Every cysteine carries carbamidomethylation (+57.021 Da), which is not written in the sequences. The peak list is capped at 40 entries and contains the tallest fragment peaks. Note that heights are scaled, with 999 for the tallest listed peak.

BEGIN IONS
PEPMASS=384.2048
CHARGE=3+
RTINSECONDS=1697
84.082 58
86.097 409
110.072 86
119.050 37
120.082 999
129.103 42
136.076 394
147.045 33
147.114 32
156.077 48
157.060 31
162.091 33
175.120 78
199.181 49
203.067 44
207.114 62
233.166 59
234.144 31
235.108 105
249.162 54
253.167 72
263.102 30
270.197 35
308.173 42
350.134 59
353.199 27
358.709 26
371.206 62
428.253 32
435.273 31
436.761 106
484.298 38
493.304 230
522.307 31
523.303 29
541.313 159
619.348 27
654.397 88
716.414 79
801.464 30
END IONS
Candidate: FSDFLGLHSK
Estimated confidence: confident
Chemical formula: C54H79N13O15; Explained intensity: 61%; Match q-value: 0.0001; From protein: Sorting nexin-2 (SNX2, O60749); Neutral mass: 1149.593 Da
Peak annotations: 84.08 Imm-K-NH3 | 86.10 Imm-L/I | 110.07 Imm-H | 120.08 Imm-F | 129.10 y(1)-H2O | 147.11 y(1) | 203.07 SD internal | 207.11 a(2) | 234.14 y(2) | 235.11 b(2) | 263.10 DF internal | 308.17 GLH internal | 350.13 b(3) | 353.20 y(3)-H2O | 371.21 y(3) | 523.30 y(5)-H2O | 541.31 y(5) | 654.40 y(6) | 801.46 y(7)

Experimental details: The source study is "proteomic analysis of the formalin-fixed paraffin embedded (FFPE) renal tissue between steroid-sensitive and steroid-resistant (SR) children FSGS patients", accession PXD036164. The analysed material came from Homo sapiens. Recorded for this sample: material: kidney biopsy, formalin-fixed paraffin-embedded; clinical group: focal segmental glomerulosclerosis (children). Digest: trypsin. Instrument: Q Exactive HF, HCD.